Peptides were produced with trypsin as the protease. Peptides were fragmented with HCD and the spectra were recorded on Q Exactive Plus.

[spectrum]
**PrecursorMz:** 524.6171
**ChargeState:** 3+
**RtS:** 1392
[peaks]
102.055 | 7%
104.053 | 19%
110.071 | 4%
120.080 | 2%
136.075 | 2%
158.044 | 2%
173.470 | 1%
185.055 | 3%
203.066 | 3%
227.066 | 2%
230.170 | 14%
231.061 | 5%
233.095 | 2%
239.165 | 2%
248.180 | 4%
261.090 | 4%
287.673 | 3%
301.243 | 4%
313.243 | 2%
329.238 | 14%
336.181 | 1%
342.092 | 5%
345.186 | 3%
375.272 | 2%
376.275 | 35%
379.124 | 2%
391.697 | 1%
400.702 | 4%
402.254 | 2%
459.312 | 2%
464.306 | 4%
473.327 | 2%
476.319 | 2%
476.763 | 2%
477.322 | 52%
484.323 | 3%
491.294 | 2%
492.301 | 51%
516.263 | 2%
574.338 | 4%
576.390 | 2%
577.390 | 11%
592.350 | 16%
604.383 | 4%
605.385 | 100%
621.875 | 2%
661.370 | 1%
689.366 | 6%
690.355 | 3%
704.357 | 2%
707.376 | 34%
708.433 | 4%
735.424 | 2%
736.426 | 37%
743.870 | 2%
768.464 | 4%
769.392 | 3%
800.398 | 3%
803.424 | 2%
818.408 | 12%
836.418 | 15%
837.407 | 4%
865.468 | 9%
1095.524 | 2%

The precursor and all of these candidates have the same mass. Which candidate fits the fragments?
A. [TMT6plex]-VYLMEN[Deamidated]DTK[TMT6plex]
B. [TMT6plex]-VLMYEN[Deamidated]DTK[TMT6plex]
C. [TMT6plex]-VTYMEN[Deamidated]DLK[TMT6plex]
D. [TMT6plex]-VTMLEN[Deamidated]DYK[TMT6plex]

Selected: A, [TMT6plex]-VYLMEN[Deamidated]DTK[TMT6plex].

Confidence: 0.99
Ion assignments:
102.055 immonium E
104.053 immonium M
136.075 immonium Y
203.066 N[Deamidated]D-CO internal
230.170 intact tag
231.061 N[Deamidated]D internal
233.095 ME-CO internal
239.165 y2²⁺
261.090 ME internal
287.673 y3-H2O²⁺
301.243 a1
329.238 b1
345.186 y4-H2O²⁺
376.275 y1
459.312 y2-H2O
464.306 a2
477.322 y2
492.301 b2
574.338 y3-H2O
577.390 a3
592.350 y3
605.385 b3
689.366 y4-H2O
690.355 y4-NH3
707.376 y4
708.433 a4
736.426 b4
818.408 y5-H2O
836.418 y5
865.468 b5
1095.524 b7